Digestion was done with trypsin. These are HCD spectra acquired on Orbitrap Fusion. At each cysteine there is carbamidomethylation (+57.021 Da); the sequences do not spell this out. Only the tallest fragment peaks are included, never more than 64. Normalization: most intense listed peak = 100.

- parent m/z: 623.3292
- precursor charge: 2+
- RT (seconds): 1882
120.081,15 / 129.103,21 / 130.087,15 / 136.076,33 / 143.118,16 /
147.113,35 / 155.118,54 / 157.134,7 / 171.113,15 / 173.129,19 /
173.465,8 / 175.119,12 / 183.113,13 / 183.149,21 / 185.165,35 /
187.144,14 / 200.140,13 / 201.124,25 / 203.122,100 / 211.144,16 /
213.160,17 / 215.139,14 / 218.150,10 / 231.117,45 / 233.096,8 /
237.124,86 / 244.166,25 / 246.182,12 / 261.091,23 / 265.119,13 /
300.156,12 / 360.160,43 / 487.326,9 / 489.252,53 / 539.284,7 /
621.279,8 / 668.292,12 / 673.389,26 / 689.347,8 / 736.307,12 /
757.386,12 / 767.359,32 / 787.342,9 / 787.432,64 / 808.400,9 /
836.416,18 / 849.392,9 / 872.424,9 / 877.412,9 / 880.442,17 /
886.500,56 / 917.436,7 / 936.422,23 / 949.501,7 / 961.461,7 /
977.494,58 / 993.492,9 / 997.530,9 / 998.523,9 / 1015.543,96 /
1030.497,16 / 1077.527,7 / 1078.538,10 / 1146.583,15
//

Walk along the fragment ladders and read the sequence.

Precursor at m/z 623.3292 and 2+, hence neutral mass 1244.644 Da.

y series, C-terminal end first, starting from the mass of water plus a proton (19.018):
y1 147.113: +128.095 = K
y2 246.182: +99.069 = V
y4 487.326: +241.144 = maybe L/I + Q; order not shown
y? 673.389: +186.063 = maybe W, or A + D, or E + G; order not shown
y? 787.432: +114.043 = N
y? 886.500: +99.068 = V
y? 1015.543: +129.043 = E
y? 1146.583: +131.040 = M
Subtract the last y ion from the whole peptide (MH+): 99.07 = V

b ladder, starting at 1.007 for a proton, read from the N-terminus:
b2 231.117: +230.110 = maybe E + T, or M + V; order not shown
b3 360.160: +129.043 = E

That gives VMEVN[186.063][241.144]VK; these steps do not settle the rest.

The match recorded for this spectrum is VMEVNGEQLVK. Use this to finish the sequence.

186.063 Da is GE, whose residues add up to 186.064.
241.144 Da is QL, whose residues add up to 241.143.
Its calculated mass is 1244.643 Da, and the precursor gives 1244.644.

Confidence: very strong, 99%
Annotated peaks: {"203.122": "a2", "1015.543": "y9", "787.432": "y7", "886.500": "y8", "231.117": "b2", "360.160": "b3", "147.113": "y1", "673.389": "y6", "129.103": "y1-H2O", "1146.583": "y10", "130.087": "y1-NH3", "246.182": "y2", "998.523": "y9-NH3", "997.530": "y9-H2O", "487.326": "y4"}